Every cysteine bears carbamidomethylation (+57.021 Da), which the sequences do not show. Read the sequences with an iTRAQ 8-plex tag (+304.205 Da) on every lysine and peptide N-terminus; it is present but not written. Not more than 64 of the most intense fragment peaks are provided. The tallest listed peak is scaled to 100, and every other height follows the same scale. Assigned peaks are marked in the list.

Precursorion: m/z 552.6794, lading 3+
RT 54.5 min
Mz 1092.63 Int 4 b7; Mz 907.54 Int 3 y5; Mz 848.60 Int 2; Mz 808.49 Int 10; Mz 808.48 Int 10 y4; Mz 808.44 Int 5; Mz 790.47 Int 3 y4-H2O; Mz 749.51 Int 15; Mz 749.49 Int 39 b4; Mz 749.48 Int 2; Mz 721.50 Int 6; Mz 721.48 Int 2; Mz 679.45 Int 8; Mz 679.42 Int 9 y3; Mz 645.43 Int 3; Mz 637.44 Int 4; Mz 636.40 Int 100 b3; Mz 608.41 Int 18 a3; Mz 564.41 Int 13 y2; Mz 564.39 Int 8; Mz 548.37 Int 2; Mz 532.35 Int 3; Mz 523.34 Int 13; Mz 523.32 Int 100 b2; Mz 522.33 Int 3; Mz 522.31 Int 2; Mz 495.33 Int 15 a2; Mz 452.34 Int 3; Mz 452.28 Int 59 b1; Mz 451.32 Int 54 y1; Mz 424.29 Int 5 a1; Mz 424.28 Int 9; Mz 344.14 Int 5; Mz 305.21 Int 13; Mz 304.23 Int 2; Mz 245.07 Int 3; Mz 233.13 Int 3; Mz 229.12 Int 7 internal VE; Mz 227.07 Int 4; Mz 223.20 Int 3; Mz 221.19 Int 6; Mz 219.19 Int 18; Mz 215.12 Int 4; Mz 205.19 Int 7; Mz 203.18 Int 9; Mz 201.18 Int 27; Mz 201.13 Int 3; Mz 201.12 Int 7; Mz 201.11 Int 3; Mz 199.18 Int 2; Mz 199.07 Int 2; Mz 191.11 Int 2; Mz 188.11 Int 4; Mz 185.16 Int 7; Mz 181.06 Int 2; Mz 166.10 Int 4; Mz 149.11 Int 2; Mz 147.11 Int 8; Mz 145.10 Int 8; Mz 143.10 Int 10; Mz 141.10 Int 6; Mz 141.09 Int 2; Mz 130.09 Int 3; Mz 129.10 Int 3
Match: FALLVEDLK (confidence 99%)
PTMs: only the fixed ones
Formula: C64[13C]14H130N16[15N]2O20
Share of listed intensity explained: 61%
Measured neutral mass: 1655.016 Da
Residues whose order the peaks leave open: none

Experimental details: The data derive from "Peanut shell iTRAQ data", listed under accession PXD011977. The sample comes from Arachis hypogaea. The sample: run type: fraction series; material: shell; extract: high-pH reversed-phase peptide fraction; itraq channels: mixed treatment conditions. The peptides come from proteins digested with trypsin. Mass spectrometer: TripleTOF 5600.